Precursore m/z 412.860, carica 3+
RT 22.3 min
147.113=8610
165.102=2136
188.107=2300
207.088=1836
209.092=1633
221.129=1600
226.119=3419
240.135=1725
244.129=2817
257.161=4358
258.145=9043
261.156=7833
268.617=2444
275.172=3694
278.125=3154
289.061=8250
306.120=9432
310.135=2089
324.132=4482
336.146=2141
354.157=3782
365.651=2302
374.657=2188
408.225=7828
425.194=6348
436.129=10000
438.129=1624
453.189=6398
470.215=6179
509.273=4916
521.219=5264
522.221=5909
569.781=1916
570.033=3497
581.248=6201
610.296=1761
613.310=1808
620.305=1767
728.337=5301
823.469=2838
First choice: EGHFQETFNK (99%)
Modifications: none; Explained intensity: 39%; Protein match: Breast cancer type 2 susceptibility protein (BRCA2, P51587); Protein positions: 3152-3161; Measured neutral mass: 1235.558 Da; Residues the ladder does not order: E1-H3, F4-E6
What each peak is: y1 147.113, y2-NH3 244.129, y2 261.156, b3-H2O 306.120, b3 324.132, y3 408.225, b4-H2O 453.189, internal GHFQ 470.215, y4 509.273, b5-H2O 581.248, y5-H2O 620.305

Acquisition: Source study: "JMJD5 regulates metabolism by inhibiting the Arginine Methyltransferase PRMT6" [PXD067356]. The study covers Homo sapiens and Mus musculus. Digest: trypsin. How were the spectra acquired? On Orbitrap Fusion Lumos, using HCD.